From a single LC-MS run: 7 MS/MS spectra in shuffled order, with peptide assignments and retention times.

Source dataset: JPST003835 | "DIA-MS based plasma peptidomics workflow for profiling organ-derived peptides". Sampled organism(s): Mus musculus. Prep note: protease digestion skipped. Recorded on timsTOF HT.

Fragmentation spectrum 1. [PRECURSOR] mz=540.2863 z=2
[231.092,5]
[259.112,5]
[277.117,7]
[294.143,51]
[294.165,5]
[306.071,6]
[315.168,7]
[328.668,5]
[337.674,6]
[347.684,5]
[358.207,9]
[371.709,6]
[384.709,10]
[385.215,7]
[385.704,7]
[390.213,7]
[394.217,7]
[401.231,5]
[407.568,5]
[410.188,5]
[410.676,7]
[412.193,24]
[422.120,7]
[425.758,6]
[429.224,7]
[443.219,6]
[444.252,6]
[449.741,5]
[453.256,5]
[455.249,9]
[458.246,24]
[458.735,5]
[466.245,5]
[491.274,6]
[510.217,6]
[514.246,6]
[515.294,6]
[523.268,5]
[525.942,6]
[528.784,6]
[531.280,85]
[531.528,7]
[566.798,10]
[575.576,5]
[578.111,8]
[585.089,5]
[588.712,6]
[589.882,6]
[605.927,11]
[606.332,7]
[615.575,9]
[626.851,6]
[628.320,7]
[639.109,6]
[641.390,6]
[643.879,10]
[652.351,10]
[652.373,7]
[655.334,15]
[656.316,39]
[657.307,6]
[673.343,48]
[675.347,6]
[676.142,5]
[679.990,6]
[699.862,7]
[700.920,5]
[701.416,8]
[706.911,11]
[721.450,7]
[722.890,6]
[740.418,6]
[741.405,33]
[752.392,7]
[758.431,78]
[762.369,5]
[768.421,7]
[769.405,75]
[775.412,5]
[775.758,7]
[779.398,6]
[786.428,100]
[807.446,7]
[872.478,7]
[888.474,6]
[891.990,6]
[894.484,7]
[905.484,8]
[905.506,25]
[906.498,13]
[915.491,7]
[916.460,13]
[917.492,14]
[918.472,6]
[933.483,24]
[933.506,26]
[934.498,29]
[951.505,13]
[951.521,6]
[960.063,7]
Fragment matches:
y_2 +FQ 294.143
y_6 807.446
y_7 +S 894.484
y_8 +G 951.505
b_4 429.224
b_6 +PF 673.343
b_7 +I 786.428
b_8 +F 933.483
y_2-17 277.117
b_4-17 412.193
b_6-18 655.334
b_6-17 656.316
b_7-18 768.421
b_7-17 769.405
b_7-18^2 384.709
b_8-18 915.491
b_8-17 916.460
b_8-18^2 458.246
b_8-17^2 458.735
a_7 758.431
a_8 905.506
prec-18^2 531.280
int. RPF 401.231
Best match: QGSRPFIFQ
Confidence in the match: 99%
Eluted at 26.4 min

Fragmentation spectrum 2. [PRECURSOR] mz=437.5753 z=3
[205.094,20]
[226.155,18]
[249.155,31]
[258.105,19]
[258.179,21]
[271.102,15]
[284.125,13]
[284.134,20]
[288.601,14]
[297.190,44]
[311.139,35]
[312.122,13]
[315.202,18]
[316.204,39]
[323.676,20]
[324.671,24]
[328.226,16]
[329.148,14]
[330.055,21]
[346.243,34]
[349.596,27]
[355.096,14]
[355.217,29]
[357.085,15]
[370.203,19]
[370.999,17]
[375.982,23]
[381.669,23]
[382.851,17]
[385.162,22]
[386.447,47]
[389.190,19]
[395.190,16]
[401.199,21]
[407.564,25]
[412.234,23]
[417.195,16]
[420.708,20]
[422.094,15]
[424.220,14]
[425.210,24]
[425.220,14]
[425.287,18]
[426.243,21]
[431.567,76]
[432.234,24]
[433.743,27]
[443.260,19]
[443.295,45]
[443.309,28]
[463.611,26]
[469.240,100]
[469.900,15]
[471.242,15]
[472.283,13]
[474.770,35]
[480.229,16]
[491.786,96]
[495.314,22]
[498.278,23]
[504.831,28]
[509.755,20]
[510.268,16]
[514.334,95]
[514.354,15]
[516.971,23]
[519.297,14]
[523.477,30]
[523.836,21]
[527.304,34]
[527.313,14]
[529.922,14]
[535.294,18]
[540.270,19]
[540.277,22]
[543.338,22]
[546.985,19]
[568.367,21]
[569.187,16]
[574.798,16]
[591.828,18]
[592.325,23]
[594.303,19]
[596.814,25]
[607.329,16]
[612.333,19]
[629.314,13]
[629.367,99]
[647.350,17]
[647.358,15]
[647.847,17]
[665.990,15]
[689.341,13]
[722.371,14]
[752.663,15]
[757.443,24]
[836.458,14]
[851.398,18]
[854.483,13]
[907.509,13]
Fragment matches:
y_3 +AKK 346.243
y_4 +P 443.295
y_5 +A 514.334
y_6 +D 629.367
y_8^2 +KQ 443.260
y_9^2 +P 491.786
y_10^2 +A 527.304
y_11^2 +E 591.828
b_2 +QE 258.105
b_3 +A 329.148
y_2-17 258.179
y_4-18 425.287
y_5-17^2 249.155
y_6-17 612.333
y_7-18^2 370.203
b_3-18 311.139
b_3-17 312.122
b_8-17 851.398
b_10-18^2 509.755
prec-18^3 431.567
int. DAP 284.125
int. APK 297.190
int. PKQD 469.240
int. PKQDA 540.277
y_11^2+i 592.325
Best match: QEAPKQDAPAKK
Confidence in the match: 99%
Eluted at 3.9 min

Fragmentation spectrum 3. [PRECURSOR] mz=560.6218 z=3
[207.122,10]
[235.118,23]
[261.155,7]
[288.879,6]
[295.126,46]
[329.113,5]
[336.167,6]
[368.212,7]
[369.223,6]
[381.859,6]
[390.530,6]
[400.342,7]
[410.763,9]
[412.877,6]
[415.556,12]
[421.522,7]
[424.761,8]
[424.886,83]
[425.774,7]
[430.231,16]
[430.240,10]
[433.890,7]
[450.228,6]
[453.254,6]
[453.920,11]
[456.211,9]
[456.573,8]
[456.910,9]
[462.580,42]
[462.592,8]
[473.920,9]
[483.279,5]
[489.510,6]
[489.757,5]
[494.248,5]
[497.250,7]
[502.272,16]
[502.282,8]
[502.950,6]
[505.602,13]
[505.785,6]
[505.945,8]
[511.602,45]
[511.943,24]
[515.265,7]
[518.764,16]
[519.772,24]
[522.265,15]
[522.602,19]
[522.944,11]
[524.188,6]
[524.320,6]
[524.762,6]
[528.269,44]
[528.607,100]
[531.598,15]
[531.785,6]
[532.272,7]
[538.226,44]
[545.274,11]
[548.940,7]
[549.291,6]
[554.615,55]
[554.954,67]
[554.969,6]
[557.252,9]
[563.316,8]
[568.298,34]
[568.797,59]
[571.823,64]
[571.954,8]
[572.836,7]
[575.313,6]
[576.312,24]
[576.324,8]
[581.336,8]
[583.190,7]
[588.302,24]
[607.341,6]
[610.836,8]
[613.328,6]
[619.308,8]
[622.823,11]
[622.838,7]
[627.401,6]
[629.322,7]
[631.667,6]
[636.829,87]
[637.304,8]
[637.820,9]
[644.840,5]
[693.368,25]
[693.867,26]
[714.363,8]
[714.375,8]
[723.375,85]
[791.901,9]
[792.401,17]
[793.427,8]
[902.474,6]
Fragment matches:
y_2 +FE 295.126
y_4 +HL 545.274
y_10^2 571.823
y_11^2 +D 629.322
y_13^2 +TS 723.375
y_14^2 +H 791.901
y_14^3 528.269
b_2 +PH 235.118
b_3 +T 336.167
b_5 +SD 538.226
b_10^2 518.764
b_11^2 +V 568.298
b_12^2 +H 636.829
b_13^2 +L 693.368
y_10-17^2 563.316
y_13-18^2 714.363
a_2 207.122
prec-18^3 554.615
prec-17^3 554.954
b_13^2+i 693.867
y_14^2+i 792.401
Best match: PHTSDGRTAIVHLFE
Confidence in the match: 99%
Eluted at 26.2 min

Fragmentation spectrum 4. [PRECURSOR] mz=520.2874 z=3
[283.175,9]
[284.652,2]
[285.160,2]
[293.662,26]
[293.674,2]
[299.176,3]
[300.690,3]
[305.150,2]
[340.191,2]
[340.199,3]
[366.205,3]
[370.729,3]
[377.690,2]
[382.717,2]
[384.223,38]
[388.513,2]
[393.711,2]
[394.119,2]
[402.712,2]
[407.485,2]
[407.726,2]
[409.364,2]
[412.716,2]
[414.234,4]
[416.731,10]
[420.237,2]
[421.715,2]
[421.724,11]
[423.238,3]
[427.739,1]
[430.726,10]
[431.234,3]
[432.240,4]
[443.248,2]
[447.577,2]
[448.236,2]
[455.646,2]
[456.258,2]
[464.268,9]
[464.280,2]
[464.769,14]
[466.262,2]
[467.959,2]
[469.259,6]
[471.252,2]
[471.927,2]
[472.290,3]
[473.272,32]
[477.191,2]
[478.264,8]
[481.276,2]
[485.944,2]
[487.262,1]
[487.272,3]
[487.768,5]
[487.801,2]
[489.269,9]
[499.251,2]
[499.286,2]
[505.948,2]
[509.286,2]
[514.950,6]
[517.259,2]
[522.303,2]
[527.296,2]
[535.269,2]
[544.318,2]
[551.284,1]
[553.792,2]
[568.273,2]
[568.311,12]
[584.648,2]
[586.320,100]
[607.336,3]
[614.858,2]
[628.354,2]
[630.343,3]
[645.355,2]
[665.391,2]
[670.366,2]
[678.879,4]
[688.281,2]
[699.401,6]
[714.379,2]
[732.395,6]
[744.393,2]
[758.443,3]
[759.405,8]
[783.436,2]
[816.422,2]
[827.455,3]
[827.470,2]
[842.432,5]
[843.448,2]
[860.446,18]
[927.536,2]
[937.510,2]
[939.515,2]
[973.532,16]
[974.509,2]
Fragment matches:
y_4 432.240
y_5 +G 489.269
y_6 +P 586.320
y_6^2 293.662
y_7 +I 699.401
b_5 472.290
b_8 +SEA 759.405
b_9 +T 860.446
b_9^2 430.726
b_10 +I 973.532
b_10^2 487.272
b_13^2 +PGK 628.354
b_14^2 +T 678.879
y_4-18 414.234
y_5-18 471.252
y_6-18 568.311
y_6-18^2 284.652
y_8-17 783.436
y_9-17^2 427.739
b_9-18 842.432
b_9-18^2 421.724
b_10-18^2 478.264
b_14-17^2 670.366
int. PGK 283.175
int. PGKT 384.223
int. KKSE 473.272
int. PGKTP 481.276
Best match: GASKKSEATIPGKTPS
Confidence in the match: 99%
Eluted at 6.4 min

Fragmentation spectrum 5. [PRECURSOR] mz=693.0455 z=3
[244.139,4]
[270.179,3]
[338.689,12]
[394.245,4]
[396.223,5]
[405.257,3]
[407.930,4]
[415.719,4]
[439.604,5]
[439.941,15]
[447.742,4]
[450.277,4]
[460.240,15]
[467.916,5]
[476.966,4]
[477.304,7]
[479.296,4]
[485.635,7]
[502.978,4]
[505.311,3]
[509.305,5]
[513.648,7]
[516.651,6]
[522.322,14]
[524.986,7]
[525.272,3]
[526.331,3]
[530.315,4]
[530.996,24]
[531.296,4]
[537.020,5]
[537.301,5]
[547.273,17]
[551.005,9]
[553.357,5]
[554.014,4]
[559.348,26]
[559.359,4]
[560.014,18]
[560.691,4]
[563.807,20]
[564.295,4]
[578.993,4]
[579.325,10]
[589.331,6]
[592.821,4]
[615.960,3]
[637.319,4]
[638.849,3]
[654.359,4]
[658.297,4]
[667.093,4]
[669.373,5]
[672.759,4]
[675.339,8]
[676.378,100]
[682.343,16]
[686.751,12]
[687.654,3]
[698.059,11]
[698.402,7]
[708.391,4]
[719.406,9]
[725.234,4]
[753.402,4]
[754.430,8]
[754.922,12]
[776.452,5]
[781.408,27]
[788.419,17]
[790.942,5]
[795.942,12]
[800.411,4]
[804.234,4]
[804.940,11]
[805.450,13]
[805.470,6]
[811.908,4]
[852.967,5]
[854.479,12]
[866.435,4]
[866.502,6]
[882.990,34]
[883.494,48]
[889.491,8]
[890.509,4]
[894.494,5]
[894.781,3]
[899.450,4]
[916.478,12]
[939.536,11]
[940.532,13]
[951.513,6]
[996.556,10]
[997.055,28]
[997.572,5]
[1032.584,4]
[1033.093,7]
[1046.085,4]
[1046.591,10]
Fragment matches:
y_4 460.240
y_5 +S 547.273
y_6 +Q 675.339
y_7 +L 788.419
y_8 +Q 916.478
y_10^2 +PI 563.807
y_13^2 +VLG 698.402
y_15^2 +DV 805.450
b_6 682.343
b_7 +V 781.408
b_8 +L 894.494
b_8^2 447.742
b_9 +G 951.513
y_6-17 658.297
y_8-17 899.450
a_8 866.502
Best match: [Gln->pyro-Glu]-QEKVDVVLGPIQLQSPSKE
Confidence in the match: 99%
Eluted at 38.7 min

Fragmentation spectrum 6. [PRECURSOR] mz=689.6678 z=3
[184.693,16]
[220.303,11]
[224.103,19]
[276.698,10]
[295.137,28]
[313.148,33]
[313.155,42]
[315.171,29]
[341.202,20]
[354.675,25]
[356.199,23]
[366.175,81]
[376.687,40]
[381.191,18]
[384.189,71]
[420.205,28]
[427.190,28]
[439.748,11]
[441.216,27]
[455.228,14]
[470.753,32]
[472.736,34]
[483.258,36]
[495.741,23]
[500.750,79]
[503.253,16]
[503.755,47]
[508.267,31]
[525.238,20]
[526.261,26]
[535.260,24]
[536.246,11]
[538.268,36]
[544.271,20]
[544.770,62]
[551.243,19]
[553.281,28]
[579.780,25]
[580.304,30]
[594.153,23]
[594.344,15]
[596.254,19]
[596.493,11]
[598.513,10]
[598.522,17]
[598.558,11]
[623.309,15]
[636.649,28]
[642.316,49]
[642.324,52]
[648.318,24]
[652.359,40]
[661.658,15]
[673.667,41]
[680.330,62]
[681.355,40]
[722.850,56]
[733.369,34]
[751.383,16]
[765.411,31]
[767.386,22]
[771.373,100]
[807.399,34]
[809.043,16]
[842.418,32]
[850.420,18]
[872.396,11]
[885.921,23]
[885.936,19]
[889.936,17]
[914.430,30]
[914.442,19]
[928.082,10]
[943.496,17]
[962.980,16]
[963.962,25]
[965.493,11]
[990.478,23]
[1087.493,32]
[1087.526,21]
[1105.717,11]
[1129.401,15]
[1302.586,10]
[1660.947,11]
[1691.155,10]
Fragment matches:
y_5 648.318
y_9 990.478
y_9^2 495.741
y_10 +P 1087.526
y_10^2 544.271
y_11^2 +A 579.780
y_15^2 722.850
y_16^2 +P 771.373
y_18^2 +AA 842.418
y_19^2 +S 885.936
y_20^2 +G 914.442
y_21^2 +P 962.980
y_21^3 642.316
b_5 384.189
b_6 +A 455.228
b_7 +A 526.261
b_8 +P 623.309
y_10-18^2 535.260
b_5-18 366.175
Best match: AAPGSAAPAAGSAPAAAEEKKDE
Confidence in the match: 90%
Eluted at 9.0 min

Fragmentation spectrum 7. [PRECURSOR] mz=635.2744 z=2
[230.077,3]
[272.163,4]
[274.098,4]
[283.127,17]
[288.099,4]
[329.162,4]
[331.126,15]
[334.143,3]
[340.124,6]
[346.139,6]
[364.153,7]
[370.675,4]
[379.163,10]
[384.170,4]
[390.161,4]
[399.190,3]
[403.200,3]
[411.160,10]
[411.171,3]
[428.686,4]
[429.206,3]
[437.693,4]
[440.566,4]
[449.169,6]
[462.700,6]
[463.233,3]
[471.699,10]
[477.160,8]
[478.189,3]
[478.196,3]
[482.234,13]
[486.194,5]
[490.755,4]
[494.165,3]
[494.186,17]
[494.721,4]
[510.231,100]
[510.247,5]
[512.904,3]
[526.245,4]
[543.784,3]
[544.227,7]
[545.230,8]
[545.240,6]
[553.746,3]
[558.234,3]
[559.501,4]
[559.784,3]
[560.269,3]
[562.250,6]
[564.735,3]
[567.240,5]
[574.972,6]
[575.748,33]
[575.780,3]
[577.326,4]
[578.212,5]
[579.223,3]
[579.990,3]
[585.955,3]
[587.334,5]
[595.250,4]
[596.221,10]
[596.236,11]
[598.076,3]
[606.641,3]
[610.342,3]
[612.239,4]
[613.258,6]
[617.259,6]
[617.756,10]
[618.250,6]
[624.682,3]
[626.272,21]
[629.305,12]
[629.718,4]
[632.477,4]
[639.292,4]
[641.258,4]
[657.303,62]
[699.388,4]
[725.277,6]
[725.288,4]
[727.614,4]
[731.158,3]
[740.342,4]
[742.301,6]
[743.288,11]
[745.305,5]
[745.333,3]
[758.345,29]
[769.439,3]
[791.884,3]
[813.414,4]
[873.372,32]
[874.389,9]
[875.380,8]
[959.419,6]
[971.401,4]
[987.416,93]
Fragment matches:
y_2 +YT 283.127
y_5 +TDN 613.258
b_3 +HSD 340.124
b_4 +A 411.160
b_5 +V 510.231
b_6 +F 657.303
b_7 +T 758.345
b_8 +D 873.372
b_9 +N 987.416
b_10^2 +Y 575.748
y_3-18 379.163
y_4-18 494.186
y_5-17 596.221
y_6-18 742.301
y_6-17 743.288
b_6-18 639.292
b_7-18 740.342
b_7-18^2 370.675
b_10-17^2 567.240
a_5 482.234
a_6 629.305
a_9 959.419
prec-18^2 626.272
int. DN 230.077
int. TDN 331.126
int. FTD-18 346.139
int. FTD 364.153
int. FTDN 478.196
Best match: HSDAVFTDNYT
Confidence in the match: 99%
Eluted at 18.1 min